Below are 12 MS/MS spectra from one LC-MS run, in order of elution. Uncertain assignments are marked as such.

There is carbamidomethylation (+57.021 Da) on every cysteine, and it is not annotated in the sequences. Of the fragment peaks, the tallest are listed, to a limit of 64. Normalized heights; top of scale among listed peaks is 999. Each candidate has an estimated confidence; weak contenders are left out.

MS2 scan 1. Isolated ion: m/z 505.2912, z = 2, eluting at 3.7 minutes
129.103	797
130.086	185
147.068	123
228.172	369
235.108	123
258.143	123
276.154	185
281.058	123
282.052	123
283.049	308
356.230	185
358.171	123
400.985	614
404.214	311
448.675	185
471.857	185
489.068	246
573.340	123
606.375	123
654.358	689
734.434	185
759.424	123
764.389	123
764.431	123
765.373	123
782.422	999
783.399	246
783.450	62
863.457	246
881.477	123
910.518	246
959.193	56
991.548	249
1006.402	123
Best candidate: VKQHLQEK (confidence 0.90)
Precursor error: -3.7 ppm
Explained intensity: 53%
Matched peaks:
- 276.154: y2
- 404.214: y3
- 654.358: y5
- 782.422: y6
- 910.518: y7
- 228.172: b2
- 356.230: b3
- 606.375: b5
- 734.434: b6
- 129.103: y1-18
- 130.086: y1-17
- 258.143: y2-18

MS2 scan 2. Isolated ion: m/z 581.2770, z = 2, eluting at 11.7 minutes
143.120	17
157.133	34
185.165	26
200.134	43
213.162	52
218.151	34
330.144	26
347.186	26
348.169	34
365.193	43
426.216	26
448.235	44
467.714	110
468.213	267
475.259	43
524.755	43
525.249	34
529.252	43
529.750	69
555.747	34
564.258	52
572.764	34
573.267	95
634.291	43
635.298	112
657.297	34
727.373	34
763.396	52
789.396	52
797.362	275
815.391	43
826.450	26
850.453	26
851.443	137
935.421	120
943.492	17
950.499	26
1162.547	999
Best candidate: NLHYADCLR (confidence 0.90)
Precursor error: -0.2 ppm
Explained intensity: 18%
Matched peaks:
- 448.235: y3
- 797.362: y6
- 467.714: y7^2
- 365.193: b3
- 347.186: b3-18
- 348.169: b3-17
- 572.764: precursor-17^2

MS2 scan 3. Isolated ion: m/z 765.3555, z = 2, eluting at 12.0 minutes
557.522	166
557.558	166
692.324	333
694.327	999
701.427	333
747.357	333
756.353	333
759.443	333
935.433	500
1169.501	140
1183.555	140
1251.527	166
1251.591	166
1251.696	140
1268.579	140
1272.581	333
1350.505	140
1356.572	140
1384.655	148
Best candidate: AAHWEVGSDDTVSR (confidence 0.25); anything else (confidence 0.75)
Matched peaks:
- 692.324: y6
- 935.433: y9
- 694.327: b6
- 1169.501: b11
- 1268.579: b12
- 756.353: precursor-18^2

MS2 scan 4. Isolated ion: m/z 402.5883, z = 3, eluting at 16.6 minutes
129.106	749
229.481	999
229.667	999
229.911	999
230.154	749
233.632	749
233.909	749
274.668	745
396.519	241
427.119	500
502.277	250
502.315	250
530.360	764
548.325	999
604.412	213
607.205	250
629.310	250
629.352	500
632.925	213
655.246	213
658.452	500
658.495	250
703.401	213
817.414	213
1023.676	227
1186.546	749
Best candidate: no peptide assigned

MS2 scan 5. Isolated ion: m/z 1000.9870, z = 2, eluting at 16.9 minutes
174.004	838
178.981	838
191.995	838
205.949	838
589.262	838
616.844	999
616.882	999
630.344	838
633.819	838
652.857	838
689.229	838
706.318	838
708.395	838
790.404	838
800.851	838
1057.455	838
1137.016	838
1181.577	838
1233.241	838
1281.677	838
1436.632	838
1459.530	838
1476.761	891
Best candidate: no reliable match

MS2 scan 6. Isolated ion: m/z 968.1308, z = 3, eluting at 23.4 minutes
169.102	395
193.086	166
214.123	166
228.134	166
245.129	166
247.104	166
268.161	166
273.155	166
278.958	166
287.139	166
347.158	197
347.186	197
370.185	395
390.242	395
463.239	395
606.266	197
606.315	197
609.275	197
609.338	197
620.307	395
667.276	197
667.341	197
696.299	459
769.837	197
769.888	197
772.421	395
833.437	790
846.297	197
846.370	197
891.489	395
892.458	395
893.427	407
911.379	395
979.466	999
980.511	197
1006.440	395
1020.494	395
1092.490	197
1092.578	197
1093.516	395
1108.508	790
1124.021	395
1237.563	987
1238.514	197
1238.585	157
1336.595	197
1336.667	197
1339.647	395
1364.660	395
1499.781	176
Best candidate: TSGTFKDNQIFVNNVEESPEAYEVGK (confidence 0.60); anything else (confidence 0.40)
Matched peaks:
- 892.458: y8
- 1108.508: y10
- 1237.563: y11
- 347.158: b4
- 979.466: b9
- 620.307: b11^2

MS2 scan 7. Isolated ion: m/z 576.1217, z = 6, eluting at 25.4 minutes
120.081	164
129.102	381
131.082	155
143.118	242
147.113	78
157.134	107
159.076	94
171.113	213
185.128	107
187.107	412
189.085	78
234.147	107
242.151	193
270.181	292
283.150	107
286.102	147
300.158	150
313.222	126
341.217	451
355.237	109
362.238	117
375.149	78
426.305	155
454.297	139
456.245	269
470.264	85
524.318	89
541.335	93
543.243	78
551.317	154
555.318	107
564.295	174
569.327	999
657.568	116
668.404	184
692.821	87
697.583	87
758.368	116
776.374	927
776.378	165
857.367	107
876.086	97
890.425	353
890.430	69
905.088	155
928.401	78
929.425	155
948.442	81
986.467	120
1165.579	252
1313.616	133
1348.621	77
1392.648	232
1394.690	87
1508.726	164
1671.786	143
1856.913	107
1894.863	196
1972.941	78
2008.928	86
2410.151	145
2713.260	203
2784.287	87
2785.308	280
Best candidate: unidentified

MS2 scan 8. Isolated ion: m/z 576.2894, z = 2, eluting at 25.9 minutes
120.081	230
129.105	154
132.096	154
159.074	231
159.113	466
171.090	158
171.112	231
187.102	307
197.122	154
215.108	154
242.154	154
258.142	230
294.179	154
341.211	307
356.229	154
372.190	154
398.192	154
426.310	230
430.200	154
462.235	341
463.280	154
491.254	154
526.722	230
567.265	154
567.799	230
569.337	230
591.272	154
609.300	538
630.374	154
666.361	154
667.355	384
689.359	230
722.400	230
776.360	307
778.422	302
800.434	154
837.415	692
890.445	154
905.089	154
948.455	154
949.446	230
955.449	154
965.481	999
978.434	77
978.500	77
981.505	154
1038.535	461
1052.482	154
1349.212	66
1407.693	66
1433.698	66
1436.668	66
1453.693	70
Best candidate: SVQDLFWEK (confidence 0.90)
Precursor error: -1.4 ppm
Explained intensity: 35%
Matched peaks:
- 462.235: y3
- 609.300: y4
- 722.400: y5
- 837.415: y6
- 965.481: y7
- 430.200: b4
- 129.105: y1-18
- 258.142: y2-18
- 948.455: y7-17
- 159.113: a2
- 120.081: imm. F

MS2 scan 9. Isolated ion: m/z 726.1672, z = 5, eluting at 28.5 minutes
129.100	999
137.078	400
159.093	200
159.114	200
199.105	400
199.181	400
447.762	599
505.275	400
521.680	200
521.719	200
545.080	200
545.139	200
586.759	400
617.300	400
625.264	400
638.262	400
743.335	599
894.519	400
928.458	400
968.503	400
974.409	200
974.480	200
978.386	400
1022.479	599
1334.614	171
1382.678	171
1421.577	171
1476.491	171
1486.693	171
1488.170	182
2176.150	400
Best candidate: FGDEKHIESEPTDLIFCGLIGMKDPPRPNVSK (confidence 0.60); anything else (confidence 0.40)
Matched peaks:
- 894.519: y8
- 447.762: y8^2
- 505.275: y9^2
- 586.759: b10^2
- 743.335: b13^2

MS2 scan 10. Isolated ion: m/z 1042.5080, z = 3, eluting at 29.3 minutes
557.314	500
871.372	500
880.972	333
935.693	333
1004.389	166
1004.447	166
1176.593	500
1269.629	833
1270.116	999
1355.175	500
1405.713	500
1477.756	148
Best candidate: NDSTGIWDFTDIQDKPLPAEEPVPQNAK (confidence 0.60); anything else (confidence 0.40)
Matched peaks:
- 557.314: y5
- 880.972: y16^2
- 1176.593: y21^2
- 1269.629: y22^2
- 871.372: b8-18

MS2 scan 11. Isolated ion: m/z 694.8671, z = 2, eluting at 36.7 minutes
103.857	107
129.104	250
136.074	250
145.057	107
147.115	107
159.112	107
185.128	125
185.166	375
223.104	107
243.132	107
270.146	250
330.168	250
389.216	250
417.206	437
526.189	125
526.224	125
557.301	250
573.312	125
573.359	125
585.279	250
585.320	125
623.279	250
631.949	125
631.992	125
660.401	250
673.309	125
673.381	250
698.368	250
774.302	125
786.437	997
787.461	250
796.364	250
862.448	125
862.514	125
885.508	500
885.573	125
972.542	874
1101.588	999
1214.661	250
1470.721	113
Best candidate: SSLESVIYSYLK (confidence 0.90)
Precursor error: -2.8 ppm
Explained intensity: 56%
Matched peaks:
- 147.115: y1
- 786.437: y6
- 885.508: y7
- 972.542: y8
- 1101.588: y9
- 1214.661: y10
- 417.206: b4
- 129.104: y1-18
- 270.146: b3-18
- 585.279: b6-18
- 698.368: b7-18
- 330.168: int SLE
- 136.074: imm. Y

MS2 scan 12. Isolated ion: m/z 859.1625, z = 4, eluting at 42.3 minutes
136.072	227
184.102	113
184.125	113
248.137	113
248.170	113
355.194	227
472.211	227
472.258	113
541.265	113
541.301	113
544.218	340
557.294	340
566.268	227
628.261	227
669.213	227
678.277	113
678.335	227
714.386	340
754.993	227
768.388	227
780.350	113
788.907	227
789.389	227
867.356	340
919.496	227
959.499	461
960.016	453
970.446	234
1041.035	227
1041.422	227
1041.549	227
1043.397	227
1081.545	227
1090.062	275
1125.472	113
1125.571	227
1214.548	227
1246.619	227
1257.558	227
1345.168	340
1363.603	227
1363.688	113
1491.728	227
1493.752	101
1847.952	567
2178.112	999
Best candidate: not identified

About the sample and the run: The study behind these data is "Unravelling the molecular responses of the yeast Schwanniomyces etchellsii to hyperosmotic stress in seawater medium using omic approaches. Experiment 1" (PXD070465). Enzyme: trypsin. Measured on TripleTOF 6600+.